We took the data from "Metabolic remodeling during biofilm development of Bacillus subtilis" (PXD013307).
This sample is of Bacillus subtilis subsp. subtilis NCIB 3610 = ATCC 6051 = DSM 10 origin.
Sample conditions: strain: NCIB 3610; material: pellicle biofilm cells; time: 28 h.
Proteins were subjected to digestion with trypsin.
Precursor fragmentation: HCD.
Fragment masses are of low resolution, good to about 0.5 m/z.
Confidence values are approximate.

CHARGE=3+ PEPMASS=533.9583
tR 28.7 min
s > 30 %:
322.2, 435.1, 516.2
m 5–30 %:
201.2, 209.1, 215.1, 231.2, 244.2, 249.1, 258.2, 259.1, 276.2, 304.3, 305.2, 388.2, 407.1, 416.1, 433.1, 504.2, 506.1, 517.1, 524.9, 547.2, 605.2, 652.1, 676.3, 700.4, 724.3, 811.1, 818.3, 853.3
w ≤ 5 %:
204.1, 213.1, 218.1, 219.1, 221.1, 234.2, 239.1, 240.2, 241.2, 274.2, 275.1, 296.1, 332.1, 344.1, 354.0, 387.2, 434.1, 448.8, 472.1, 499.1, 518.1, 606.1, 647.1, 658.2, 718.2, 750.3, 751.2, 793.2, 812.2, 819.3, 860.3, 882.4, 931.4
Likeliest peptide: VTPK[Butyryl]GVTELTAEER
Match confidence: 70%
Alternatives: none found
Observed mass: 1598.853 Da
Peak assignments: 304.3 = y2 +ER; 504.2 = y4 +AE; 605.2 = y5 +T; 718.2 = y6 +L; 435.1 = y11+++; 700.4 = y12++ +P; 201.2 = b2 +VT; 882.4 = b8; 606.1 = y5 13C